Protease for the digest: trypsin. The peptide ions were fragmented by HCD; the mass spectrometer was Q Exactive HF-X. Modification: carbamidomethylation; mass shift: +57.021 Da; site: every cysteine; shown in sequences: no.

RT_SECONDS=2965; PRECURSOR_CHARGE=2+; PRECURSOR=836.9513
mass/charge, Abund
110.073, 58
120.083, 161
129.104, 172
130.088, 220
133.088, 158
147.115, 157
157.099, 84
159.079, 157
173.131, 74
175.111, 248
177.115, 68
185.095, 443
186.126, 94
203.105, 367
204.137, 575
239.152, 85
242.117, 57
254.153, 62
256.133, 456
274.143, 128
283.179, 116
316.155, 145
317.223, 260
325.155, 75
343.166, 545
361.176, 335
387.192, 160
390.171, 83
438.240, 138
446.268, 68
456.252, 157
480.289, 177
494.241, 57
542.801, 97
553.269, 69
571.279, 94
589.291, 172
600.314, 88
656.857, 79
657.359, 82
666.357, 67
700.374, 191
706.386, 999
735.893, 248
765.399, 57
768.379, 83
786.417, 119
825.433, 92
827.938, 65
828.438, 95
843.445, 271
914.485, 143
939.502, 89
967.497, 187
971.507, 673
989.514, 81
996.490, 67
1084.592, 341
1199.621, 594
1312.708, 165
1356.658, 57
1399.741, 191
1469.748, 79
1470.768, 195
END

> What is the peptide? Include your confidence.
- TTASIDLGAHPEYLGK (very likely)

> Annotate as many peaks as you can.
y1 = 147.115; y2 = 204.137; y3 = 317.223; y4 = 480.289; y6 = 706.386; y7 = 843.445; y8 = 914.485; y9 = 971.507; y10 = 1084.592; y10++ = 542.801; y11 = 1199.621; y11++ = 600.314; y12 = 1312.708; y12++ = 656.857; y13 = 1399.741; y13++ = 700.374; y14 = 1470.768; y14++ = 735.893; y15++ = 786.417; b2 = 203.105; b3 = 274.143; b4 = 361.176; b6 = 589.291; b10 = 967.497; b13 = 1356.658; b14 = 1469.748; y1-H2O = 129.104; y1-NH3 = 130.088; y2-H2O = 186.126; y7-H2O = 825.433; b2-H2O = 185.095; b3-H2O = 256.133; b4-H2O = 343.166; b5-H2O = 456.252; b6-H2O = 571.279; a2 = 175.111; a10 = 939.502; parent-H2O++ = 827.938; internal AS = 159.079; internal SID = 316.155; internal ASID = 387.192; internal PEY = 390.171; Imm-H = 110.073; y12++ isotope = 657.359; parent-H2O++ isotope = 828.438

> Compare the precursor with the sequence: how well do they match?
The m/z calculates to 836.9307, so the error is +24.6 ppm.

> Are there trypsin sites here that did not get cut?
Count: 0.

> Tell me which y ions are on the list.
y1, y2, y3, y4, y6, y7, y8, y9, y10, y11, y12, y13, y14 and y15.